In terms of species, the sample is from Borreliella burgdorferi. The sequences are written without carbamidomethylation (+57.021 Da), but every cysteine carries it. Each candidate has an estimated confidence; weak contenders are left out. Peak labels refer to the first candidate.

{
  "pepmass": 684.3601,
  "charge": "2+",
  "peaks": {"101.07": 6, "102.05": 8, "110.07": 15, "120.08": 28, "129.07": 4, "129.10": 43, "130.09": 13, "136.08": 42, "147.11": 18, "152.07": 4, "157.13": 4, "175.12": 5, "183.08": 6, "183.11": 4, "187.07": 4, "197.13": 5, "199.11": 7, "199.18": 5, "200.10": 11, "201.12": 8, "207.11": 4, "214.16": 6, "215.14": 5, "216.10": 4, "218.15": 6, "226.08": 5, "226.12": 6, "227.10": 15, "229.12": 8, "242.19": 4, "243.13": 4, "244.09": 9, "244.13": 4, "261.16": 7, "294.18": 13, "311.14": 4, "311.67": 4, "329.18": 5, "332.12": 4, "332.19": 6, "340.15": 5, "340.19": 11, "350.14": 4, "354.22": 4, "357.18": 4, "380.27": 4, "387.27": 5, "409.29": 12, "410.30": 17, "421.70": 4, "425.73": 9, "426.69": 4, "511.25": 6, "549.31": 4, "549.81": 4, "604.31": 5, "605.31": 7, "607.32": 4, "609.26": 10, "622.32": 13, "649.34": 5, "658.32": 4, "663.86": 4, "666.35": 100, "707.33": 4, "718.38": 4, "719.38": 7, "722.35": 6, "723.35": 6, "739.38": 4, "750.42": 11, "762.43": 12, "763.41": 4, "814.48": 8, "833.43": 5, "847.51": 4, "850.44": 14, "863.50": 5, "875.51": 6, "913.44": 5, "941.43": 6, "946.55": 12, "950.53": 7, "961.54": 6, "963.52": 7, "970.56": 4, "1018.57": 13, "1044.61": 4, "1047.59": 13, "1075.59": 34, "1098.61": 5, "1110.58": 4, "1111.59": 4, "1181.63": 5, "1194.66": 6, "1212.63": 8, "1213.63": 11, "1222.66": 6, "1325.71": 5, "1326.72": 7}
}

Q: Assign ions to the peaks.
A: 147.11 = y1; 218.15 = y2; 622.32 = y5; 750.42 = y6; 863.50 = y7; 950.53 = y8; 549.31 = y9(2+); 1212.63 = y10; 129.10 = y1-H2O; 130.09 = y1-NH3; 201.12 = y2-NH3; 329.18 = y3-NH3; 604.31 = y5-H2O; 243.13 = a2; 101.07 = Imm-Q; 102.05 = Imm-E; 120.08 = Imm-F; 549.81 = y9(2+)+i; 1213.63 = y10+i

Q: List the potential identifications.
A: (ac)-IDFSIKFEQAK - strong

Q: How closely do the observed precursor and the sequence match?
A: Theoretical m/z = 684.3639, thus error = -5.6 ppm.

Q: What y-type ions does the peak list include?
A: y1, y2, y5, y6, y7, y8, y9 and y10.